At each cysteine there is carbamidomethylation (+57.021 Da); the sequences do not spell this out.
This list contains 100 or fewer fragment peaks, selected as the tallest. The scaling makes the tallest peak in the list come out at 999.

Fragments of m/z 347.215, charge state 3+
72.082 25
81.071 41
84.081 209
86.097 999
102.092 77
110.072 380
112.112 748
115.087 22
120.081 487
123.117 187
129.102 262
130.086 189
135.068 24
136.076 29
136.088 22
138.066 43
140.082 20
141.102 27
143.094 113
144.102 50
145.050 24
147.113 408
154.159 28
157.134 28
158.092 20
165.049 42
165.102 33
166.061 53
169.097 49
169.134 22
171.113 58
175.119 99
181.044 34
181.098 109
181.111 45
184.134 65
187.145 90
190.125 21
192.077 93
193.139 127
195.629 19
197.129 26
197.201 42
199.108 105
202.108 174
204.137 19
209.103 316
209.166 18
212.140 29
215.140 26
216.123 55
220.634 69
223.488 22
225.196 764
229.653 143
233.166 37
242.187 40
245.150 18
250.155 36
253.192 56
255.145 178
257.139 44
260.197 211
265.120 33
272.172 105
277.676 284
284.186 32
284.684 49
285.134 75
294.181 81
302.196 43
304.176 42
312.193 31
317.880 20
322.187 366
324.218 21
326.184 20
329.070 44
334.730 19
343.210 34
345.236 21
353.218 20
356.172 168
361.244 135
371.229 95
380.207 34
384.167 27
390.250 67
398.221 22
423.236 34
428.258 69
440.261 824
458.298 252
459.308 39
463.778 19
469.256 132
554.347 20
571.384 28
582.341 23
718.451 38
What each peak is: y1 +K = 147.113; y2 +L = 260.197; y3 +T = 361.244; y4 +P = 458.298; y4++ = 229.653; y5 +L = 571.384; y6 +F = 718.451; y7++ +H = 428.258; y8++ +A = 463.778; b3 +LAH = 322.187; b4 +F = 469.256; b5 +L = 582.341; y1-H2O = 129.102; y1-NH3 = 130.086; y2-H2O = 242.187; b3-H2O = 304.176; a2 = 157.134; a5 = 554.347; LPT-H2O internal = 294.181; LPT internal = 312.193; AHF internal = 356.172; HFL internal = 398.221; imm. K-NH3 = 84.081; imm. L/I = 86.097; imm. H = 110.072; imm. F = 120.081
Top hit: LAHFLPTLK
Certainty: 0.99
Modifications: none | Monoisotopic mass: 1038.6226 Da | Bond coverage: 8 of 8 | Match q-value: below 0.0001 | Organism: Caenorhabditis elegans | Stretches of unproven order: none

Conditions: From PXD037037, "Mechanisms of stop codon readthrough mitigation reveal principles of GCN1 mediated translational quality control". Species in the dataset: Caenorhabditis elegans and Homo sapiens. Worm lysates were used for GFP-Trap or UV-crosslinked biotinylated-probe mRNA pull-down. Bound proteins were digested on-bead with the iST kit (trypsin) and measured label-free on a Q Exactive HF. Digestion was done with trypsin. The fragmentation method was HCD, and the measurements were made on Q Exactive HF.